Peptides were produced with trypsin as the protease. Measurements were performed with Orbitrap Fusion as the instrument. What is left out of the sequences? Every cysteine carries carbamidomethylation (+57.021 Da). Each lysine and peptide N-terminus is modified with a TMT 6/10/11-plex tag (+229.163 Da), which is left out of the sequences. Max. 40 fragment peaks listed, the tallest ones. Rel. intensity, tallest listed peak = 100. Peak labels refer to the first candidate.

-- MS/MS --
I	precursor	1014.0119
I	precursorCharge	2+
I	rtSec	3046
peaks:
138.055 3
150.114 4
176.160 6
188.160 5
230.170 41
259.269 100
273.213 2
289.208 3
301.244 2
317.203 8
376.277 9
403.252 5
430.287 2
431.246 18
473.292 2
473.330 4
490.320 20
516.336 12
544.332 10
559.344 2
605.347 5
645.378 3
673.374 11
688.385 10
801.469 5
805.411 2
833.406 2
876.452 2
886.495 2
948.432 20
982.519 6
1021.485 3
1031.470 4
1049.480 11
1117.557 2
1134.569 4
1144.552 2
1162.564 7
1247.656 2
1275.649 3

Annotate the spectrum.
y(1)	376.28
y(2)	490.32
y(3)	605.35
b(1)	317.20
b(2)	431.25
b(3)	544.33
b(4)	673.37
b(5)	833.41
b(6)	948.43
b(7)	1049.48
b(8)	1162.56
b(9)	1275.65
y(2)-NH3	473.29
y(4)-CH4SO	688.39
y(5)-CH4SO	801.47
b(7)-H2O	1031.47
b(8)-H2O	1144.55
a(1)	289.21
a(2)	403.25
a(3)	516.34
a(4)	645.38
a(5)	805.41
a(7)	1021.49
a(8)	1134.57
a(9)	1247.66
cleaved tag	230.17

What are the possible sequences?
SNIECDTLIM[Oxidation]DNK
Confidence: confident

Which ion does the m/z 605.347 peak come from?
The ion at m/z 605.347 is y(3), corresponding to the last 3 residues (DNK), charge 1+.

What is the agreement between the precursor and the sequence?
-1.2 ppm, based on a calculated m/z of 1014.0131.

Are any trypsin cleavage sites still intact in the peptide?
None.